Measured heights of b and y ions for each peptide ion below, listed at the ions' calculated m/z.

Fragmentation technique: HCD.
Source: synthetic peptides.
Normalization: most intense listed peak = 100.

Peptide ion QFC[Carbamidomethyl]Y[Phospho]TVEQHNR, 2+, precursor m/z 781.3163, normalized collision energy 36
683.3220 | 100 y5
883.4380 | 77 y7
554.2794 | 72 y4
782.3904 | 59 y6
426.2208 | 56 y3
175.1190 | 41 y1
1126.4678 | 38 y8
289.1619 | 37 y2
1286.4984 | 27 y9
276.1343 | 14 b2
643.7528 | 14 y9²⁺

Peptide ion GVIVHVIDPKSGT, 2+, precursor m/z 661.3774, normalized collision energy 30
489.2667 | 100 y5
833.4880 | 56 b8
605.3770 | 30 b6
270.1812 | 26 b3
506.3085 | 24 b5
477.2562 | 18 y9²⁺
953.5051 | 17 y9
816.4462 | 14 y8
717.3777 | 11 y7
526.7904 | 7 y10²⁺
369.2496 | 6 b4
604.2937 | 6 y6
120.0655 | 5 y1
573.3375 | 5 b11²⁺
583.3324 | 5 y11²⁺
1052.5735 | 5 y10
157.0972 | 3 b2
392.2140 | 3 y4
601.8482 | 3 b12²⁺
930.5407 | 3 b9
177.0870 | 2 y2
264.1190 | 1 y3

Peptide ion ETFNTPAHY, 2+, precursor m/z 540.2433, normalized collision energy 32
487.2299 | 100 y4
319.1401 | 82 y2
588.2776 | 46 y5
702.3206 | 41 y6
849.3890 | 34 y7
231.0975 | 16 b2
390.1772 | 16 y3
182.0812 | 6 y1
950.4366 | 5 y8
244.1186 | 4 y4²⁺

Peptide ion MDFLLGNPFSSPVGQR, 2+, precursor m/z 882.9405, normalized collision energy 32
974.5054 | 100 y9
1145.5698 | 67 y11
394.1431 | 52 b3
1258.6538 | 25 y12
247.0747 | 22 b2
556.3202 | 19 y5
1088.5483 | 18 y10
643.3522 | 14 y6
730.3842 | 14 y7
507.2272 | 13 b4
360.1990 | 7 y3
877.4526 | 7 y8
175.1190 | 6 y1
487.7563 | 5 y9²⁺
620.3112 | 3 b5
1371.7379 | 3 y13
677.3327 | 2 b6
791.3756 | 2 b7
303.1775 | 1 y2

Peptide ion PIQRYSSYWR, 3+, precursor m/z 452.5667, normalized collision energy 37
629.8200 | 100 y9²⁺
573.2780 | 59 y8²⁺
175.1190 | 42 y1
861.3890 | 31 y6
698.3256 | 25 y5
611.2936 | 17 y4
361.1983 | 13 y2
524.2616 | 10 y3
509.2487 | 9 y7²⁺
211.1441 | 4 b2
248.1555 | 4 b4²⁺
431.1981 | 2 y6²⁺
495.3038 | 2 b4
339.2027 | 1 b3
832.4312 | 1 b7

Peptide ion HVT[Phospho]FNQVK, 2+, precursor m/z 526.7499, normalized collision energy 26
237.1346 | 100 b2
147.1128 | 53 y1
807.3185 | 52 b6
635.3511 | 41 y5
816.3652 | 32 y6
404.1629 | 22 b6²⁺
906.3870 | 21 b7
246.1812 | 19 y2
915.4335 | 16 y7
679.2599 | 13 b5
488.2827 | 11 y4
418.1486 | 10 b3
340.1336 | 5 b5²⁺